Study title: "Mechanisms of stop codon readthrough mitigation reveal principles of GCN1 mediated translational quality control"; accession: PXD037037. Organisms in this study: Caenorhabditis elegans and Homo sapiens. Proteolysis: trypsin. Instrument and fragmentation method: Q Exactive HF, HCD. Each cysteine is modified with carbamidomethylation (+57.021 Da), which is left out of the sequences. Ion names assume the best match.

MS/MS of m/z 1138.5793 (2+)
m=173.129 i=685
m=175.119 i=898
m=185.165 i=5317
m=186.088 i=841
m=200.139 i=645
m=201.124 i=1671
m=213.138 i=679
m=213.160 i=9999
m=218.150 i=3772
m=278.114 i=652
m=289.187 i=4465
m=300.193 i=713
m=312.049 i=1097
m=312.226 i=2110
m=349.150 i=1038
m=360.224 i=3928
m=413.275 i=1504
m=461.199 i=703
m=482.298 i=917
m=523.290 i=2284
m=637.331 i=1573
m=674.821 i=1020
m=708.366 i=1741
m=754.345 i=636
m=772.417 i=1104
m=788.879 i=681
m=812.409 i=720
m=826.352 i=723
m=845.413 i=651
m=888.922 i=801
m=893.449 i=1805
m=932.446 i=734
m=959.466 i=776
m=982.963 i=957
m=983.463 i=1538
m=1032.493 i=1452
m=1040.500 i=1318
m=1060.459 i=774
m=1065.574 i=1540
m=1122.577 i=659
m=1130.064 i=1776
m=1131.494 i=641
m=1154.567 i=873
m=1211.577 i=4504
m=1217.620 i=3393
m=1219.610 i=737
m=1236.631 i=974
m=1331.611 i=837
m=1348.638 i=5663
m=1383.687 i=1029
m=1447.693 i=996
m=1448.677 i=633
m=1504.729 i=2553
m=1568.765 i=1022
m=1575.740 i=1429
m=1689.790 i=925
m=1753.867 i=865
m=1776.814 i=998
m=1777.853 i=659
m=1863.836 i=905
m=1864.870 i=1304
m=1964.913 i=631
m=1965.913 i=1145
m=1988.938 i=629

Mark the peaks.
- 185.17: a2+
- 186.09: internal NA
- 200.14: y2-H2O+
- 201.12: y2-NH3+
- 213.16: b2+
- 218.15: y2+
- 278.11: internal NY
- 289.19: y3+
- 300.19: internal VVT
- 312.23: b3+
- 349.15: internal ANY
- 360.22: y4+
- 413.28: b4+
- 482.30: b5-H2O+
- 523.29: y5+
- 637.33: y6+
- 674.82: y13++
- 708.37: y7+
- 772.42: b8+
- 812.41: b9-NH3+
- 845.41: y17++
- 888.92: y18++
- 893.45: y9+
- 932.45: y19++
- 982.96: y20++
- 983.46: y20++ iso1
- 1032.49: y21++
- 1040.50: y10+
- 1065.57: b11+
- 1122.58: b12+
- 1130.06: precursor-NH3++
- 1154.57: y11+
- 1211.58: y12+
- 1219.61: b13-NH3+
- 1236.63: b13+
- 1331.61: y13-NH3+
- 1348.64: y13+
- 1383.69: b14+
- 1447.69: y14+
- 1504.73: y15+
- 1568.77: b16+
- 1575.74: y16+
- 1689.79: y17+
- 1753.87: b18+
- 1776.81: y18+
- 1964.91: y20+
- 1965.91: y20+ iso1

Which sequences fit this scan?
IVVTSSNAGVHGNFGQANYAAAK
Confidence: 99%

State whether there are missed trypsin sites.
None were missed.

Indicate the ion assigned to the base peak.
The peak at m/z 213.160 belongs to b2+, i.e. the first 2 residues (IV), charge 1+.

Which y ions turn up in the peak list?
y2, y3, y4, y5, y6, y7, y9, y10, y11, y12, y13, y14, y15, y16, y17, y18, y19, y20 and y21.

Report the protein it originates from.
SCP2 domain-containing protein (dhs-28, Q21481, Caenorhabditis elegans), residues 144 to 166.